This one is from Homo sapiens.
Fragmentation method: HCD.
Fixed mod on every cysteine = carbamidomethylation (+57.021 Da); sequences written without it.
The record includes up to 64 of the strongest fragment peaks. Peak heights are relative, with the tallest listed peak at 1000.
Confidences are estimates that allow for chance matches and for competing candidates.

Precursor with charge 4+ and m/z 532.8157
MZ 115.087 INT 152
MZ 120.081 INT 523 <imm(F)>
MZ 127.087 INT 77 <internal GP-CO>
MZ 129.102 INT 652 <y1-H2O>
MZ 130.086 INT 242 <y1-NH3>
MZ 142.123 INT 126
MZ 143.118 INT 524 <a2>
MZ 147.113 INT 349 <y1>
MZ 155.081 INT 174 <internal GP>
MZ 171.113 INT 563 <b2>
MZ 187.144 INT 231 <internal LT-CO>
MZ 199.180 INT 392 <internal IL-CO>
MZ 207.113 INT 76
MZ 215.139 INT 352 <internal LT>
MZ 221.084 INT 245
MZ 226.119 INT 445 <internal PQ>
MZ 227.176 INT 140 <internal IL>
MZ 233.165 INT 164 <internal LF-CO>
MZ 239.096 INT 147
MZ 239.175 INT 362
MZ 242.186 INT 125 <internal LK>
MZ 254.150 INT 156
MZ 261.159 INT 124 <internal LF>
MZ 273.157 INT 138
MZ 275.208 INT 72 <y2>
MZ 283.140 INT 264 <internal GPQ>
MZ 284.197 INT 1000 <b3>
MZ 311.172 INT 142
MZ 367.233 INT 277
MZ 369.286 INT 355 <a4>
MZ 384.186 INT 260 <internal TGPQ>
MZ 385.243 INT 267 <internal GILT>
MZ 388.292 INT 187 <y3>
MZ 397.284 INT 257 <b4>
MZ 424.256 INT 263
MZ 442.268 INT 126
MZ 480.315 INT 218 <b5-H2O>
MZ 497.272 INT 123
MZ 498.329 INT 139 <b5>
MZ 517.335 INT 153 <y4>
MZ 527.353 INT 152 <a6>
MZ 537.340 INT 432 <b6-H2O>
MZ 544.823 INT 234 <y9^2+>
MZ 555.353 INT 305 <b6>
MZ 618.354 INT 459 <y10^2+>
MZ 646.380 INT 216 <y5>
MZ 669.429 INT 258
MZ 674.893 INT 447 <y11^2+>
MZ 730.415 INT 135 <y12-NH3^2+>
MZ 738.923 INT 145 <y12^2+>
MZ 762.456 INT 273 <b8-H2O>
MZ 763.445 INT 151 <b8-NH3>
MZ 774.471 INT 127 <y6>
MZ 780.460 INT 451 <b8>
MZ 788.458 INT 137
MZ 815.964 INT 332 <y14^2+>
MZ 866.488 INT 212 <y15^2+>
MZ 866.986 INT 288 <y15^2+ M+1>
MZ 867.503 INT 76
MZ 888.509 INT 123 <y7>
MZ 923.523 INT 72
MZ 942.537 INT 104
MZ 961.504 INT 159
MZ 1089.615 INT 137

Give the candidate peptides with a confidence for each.
* LGILTGPQLFSLNKEELKK, 99%

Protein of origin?
Epidermal growth factor receptor kinase substrate 8-like protein 2 (EPS8L2, Q9H6S3), residues 650 to 668.

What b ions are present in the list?
b2, b3, b4, b5, b6 and b8.

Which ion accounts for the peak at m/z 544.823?
That's y9^2+ at m/z 544.823, in other words the last 9 residues (SLNKEELKK), charge 2+.

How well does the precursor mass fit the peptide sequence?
+1.6 ppm, based on a calculated m/z of 532.8149.